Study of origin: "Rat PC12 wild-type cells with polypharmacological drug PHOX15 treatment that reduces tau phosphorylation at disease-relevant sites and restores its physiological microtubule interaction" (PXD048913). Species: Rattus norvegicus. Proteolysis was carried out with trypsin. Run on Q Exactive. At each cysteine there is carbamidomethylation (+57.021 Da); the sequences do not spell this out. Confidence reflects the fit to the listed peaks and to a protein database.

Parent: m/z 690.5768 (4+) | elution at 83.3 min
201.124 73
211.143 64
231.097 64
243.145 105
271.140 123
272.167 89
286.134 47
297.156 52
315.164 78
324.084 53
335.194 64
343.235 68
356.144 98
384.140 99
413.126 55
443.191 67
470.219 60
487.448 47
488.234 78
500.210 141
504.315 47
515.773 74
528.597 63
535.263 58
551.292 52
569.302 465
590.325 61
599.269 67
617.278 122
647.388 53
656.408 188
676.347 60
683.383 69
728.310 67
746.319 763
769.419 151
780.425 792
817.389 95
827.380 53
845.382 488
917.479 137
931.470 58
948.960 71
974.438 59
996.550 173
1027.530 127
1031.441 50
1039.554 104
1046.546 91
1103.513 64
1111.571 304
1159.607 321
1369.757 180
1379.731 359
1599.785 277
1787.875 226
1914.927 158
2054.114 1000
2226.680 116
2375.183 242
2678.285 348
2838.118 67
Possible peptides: {"KTEEEEVEGEDDPILEHPPENPVK": 0.99}
Elemental formula: C118H183N29O47
Calculated monoisotopic mass: 2758.2821 Da
Precursor error: -1.5 ppm
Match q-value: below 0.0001
Protein: Protein IMPACT (Impact, Q5GFD9)
Protein positions: 129-152
Organism: Rattus norvegicus
Observed mass: 2758.278 Da
Assignments: internal PI at 211.14, internal TE at 231.10, y3 at 343.24, b4-H2O at 470.22, b4 at 488.23, y5-NH3 at 569.30, b5-H2O at 599.27, b5 at 617.28, y6 at 683.38, b6-H2O at 728.31, b6 at 746.32, y7 at 780.43, a7 at 817.39, b7-H2O at 827.38, b7 at 845.38, y8 at 917.48, y17-H2O^2 at 948.96, b8 at 974.44, b9 at 1031.44, y9 at 1046.55, y10 at 1159.61, y12 at 1369.76, y14 at 1599.79, y17 at 1914.93